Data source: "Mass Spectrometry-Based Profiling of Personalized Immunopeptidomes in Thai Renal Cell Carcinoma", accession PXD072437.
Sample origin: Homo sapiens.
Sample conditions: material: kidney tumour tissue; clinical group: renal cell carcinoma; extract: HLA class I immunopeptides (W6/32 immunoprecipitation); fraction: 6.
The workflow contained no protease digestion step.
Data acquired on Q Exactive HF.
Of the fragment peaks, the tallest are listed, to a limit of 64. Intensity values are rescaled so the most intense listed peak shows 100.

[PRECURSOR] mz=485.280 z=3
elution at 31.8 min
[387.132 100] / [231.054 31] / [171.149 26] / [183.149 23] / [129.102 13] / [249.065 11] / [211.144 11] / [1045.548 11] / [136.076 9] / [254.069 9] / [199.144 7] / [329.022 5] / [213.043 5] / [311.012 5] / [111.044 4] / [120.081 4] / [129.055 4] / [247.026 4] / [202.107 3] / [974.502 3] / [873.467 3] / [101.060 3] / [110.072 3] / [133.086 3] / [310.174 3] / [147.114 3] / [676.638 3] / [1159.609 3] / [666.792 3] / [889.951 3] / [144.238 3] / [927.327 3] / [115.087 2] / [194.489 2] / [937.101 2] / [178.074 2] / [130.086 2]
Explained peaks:
147.11  y1 +K
310.17  y2 +Y
873.47  y6
974.50  y7 +T
1045.55  y8 +A
199.14  b2 +VV
129.10  y1-H2O
130.09  y1-NH3
171.15  a2
136.08  imm Y
Top candidate: VVPLATYMRIYK - secure
Monoisotopic mass: 1452.8163 Da
Share of listed intensity explained: 24%
Cleavages seen: 6 of 11
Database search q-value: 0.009
Taxon: Homo sapiens
Order not shown by the fragments: P3-L4, Y7-I10